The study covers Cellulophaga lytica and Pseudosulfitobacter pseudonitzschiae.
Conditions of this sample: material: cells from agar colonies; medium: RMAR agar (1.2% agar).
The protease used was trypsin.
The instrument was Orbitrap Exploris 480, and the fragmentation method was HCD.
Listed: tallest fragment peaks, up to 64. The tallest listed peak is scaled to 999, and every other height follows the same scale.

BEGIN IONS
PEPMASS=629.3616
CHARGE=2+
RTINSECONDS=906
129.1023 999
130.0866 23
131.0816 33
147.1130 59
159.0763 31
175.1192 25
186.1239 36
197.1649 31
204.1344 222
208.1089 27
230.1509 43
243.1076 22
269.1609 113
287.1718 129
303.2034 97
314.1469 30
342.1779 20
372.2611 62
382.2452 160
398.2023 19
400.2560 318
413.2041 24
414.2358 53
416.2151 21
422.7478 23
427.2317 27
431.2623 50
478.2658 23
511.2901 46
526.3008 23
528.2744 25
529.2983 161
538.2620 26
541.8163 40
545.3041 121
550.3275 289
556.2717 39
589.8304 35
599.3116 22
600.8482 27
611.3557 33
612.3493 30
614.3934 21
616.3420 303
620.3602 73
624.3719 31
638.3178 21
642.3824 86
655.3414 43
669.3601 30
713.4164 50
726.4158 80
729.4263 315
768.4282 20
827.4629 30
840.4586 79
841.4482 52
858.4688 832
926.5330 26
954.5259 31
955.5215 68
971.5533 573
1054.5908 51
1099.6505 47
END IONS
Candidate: GTKIEIANQVGK [99%]
Formula: C54H96N16O18
Precursor mass error: -0.2 ppm
Bonds covered: 11 of 11
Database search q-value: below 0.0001
Protein: Large ribosomal subunit protein uL18 (rplR, F0RF08)
Organism: Cellulophaga lytica
Neutral mass: 1256.709 Da
Interpreted peaks: 129.1023: y1-H2O, 130.0866: y1-NH3, 131.0816: a2, 147.1130: y1, 159.0763: b2, 186.1239: y2-H2O, 204.1344: y2, 230.1509: internal TK, 243.1076: internal NQ, 269.1609: b3-H2O, 287.1718: b3, 303.2034: y3, 314.1469: internal ANQ, 342.1779: internal NQV, 372.2611: a4, 382.2452: b4-H2O, 400.2560: b4, 414.2358: b8^2, 427.2317: internal IANQ, 431.2623: y4, 478.2658: b9^2, 511.2901: b5-H2O, 528.2744: y5-NH3, 529.2983: b5, 541.8163: y10-NH3^2, 545.3041: y5, 550.3275: y10^2, 599.3116: y6-NH3, 600.8482: y11^2, 616.3420: y6, 620.3602: p-H2O^2, 624.3719: b6-H2O, 642.3824: b6, 713.4164: b7, 729.4263: y7, 827.4629: b8, 840.4586: y8-H2O, 841.4482: y8-NH3, 858.4688: y8, 954.5259: y9-NH3, 955.5215: b9, 971.5533: y9, 1054.5908: b10, 1099.6505: y10